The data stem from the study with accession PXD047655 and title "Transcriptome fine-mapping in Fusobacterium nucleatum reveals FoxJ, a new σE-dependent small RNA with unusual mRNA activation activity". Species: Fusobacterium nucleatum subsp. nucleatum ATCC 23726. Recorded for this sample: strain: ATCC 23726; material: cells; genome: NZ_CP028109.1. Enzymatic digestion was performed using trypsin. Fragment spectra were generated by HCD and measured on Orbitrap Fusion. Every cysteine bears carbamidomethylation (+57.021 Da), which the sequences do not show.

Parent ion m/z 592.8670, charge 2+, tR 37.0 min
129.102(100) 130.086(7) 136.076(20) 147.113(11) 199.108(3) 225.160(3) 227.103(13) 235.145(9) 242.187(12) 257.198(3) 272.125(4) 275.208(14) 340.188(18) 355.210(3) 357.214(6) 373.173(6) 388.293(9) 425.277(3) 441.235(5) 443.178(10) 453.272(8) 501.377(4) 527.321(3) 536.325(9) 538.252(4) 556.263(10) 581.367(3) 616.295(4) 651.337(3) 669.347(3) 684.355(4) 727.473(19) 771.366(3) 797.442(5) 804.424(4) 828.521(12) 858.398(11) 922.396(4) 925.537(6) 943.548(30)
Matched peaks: 147.11 [y1], 275.21 [y2], 388.29 [y3], 501.38 [y4], 727.47 [y6], 828.52 [y7], 943.55 [y8], 536.33 [y9^2+], 242.19 [b2], 357.21 [b3], 684.36 [b6], 797.44 [b7], 129.10 [y1-18], 130.09 [y1-17], 257.20 [y2-18], 925.54 [y8-18], 527.32 [y9-18^2+], 225.16 [b2-17], 340.19 [b3-17], 441.24 [b4-17], 199.11 [int(TP)], 227.10 [int(PE)], 443.18 [int(DTPE)], 453.27 [int(PEII)], 581.37 [int(PEIIK)]
Top hit: LKDTPEIIKK
Estimated confidence: secure
Alternative assignments: none close
Molecular formula: C54H97N13O16 | Theoretical neutral mass: 1183.7176 Da | Explained intensity: 77% | Bonds covered: 8 of 9 | Protein's organism: Fusobacterium nucleatum | Observed mass: 1183.719 Da